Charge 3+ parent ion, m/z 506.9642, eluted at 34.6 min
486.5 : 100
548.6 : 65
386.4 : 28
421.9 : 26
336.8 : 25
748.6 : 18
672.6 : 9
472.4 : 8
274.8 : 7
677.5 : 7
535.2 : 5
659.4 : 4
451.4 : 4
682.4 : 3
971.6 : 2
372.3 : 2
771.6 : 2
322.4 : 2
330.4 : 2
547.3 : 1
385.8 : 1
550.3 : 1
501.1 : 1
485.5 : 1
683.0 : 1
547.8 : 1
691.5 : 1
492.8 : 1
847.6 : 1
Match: [TMTpro]-TEHVAEPK[TMTpro]
Estimated confidence: very strong, 99%
Mods: a TMTpro tag on the N-terminus and a TMTpro tag on K8
Intensity explained: 91%
Bond coverage: 6 of 7
Protein match: Protein MGARP (Mgarp, Q8VI64)
Position in protein: 75-82
Species: Mus musculus
Neutral mass: 1517.871 Da
Identified fragments:
y1: 451.4
y2: 548.6
y2^2: 274.8
y3: 677.5
y4: 748.6
y5: 847.6
y7^3: 372.3
b3: 672.6
b3^2: 336.8
b4: 771.6
b4^2: 386.4
b5^2: 421.9
b6: 971.6
b6^2: 486.5
y3-H2O: 659.4

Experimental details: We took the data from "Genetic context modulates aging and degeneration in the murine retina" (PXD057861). Sampled organism(s): Mus musculus. Sample conditions: material: retina; mixed conditions: nine mouse strains at 4, 12 and 18 months, both sexes, plus pooled carrier channel. The enzyme used for digestion was trypsin. Fragment spectra were generated by CID and measured on Orbitrap Eclipse. Expect fragment mass errors of up to 0.5 m/z.